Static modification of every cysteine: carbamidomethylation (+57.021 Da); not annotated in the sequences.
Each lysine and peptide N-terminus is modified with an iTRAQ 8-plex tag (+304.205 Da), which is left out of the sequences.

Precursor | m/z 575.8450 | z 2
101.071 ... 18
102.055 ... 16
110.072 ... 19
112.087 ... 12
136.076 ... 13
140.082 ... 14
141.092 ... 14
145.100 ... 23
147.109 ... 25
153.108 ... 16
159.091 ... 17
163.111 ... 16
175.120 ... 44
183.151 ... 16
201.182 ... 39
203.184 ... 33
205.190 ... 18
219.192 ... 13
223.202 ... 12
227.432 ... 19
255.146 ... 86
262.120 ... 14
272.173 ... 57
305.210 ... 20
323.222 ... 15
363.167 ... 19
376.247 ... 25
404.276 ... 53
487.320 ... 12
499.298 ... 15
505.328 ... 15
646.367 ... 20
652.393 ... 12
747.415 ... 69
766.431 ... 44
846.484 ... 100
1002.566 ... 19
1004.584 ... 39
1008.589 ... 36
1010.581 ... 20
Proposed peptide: VTFNIPR
Confidence in the match: confident
Not ruled out: nothing close
Calculated mass: 1149.6813 Da; Bonds covered: 6 of 6; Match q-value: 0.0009; Protein match: Nuclear receptor coactivator 6 (NCOA6, A0A452EY31); Taxon: Capra hircus; Order not fixed by the main ion series: none
Matched peaks: y1 +R (175.120), y2 +P (272.173), y4 +NI (499.298), y5 +F (646.367), y6 +T (747.415), b1 +V (404.276), b2 +T (505.328), b3 +F (652.393), b4 +N (766.431), y2-NH3 (255.146), b2-H2O (487.320), TFN internal (363.167), Imm-R-NH3 (112.087), whole tag (305.210)

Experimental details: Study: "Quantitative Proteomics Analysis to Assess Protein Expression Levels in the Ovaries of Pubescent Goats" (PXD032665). The sample comes from Capra hircus. Sample details: strain: Anhui white goat; material: ovary; itraq mix: prepubertal and pubertal ovaries. The proteins had been digested by trypsin. The instrument in this experiment was Q Exactive HF.